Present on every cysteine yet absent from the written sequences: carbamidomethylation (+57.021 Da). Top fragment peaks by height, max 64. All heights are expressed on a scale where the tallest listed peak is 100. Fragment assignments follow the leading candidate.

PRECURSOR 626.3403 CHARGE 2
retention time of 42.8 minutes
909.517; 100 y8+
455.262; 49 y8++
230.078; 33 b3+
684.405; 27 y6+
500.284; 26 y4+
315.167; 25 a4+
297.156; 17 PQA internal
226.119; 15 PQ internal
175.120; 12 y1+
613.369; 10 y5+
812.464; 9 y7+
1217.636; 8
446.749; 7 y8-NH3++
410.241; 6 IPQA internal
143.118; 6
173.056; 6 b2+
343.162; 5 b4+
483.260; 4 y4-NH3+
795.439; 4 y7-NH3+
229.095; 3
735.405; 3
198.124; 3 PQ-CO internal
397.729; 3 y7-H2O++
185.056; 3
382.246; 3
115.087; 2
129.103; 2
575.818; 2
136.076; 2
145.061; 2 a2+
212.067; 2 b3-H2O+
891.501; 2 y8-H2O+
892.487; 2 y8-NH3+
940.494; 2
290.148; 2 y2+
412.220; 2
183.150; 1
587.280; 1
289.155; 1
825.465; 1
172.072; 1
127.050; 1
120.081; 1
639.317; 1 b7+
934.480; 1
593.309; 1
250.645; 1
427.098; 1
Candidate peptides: {"N[Deamidated]GGIPQALPLDR": "99%"}
Modifications: deamidation on N1
Error: +3.3 ppm
Explained intensity: 88%
Backbone bonds with an ion: 9 of 11
Protein: Hyaluronidase-3 (HYAL3, O43820)
Protein's organism: Homo sapiens
Neutral mass: 1250.666 Da

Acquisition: The analysed material came from Homo sapiens. Fragmentation mode: HCD.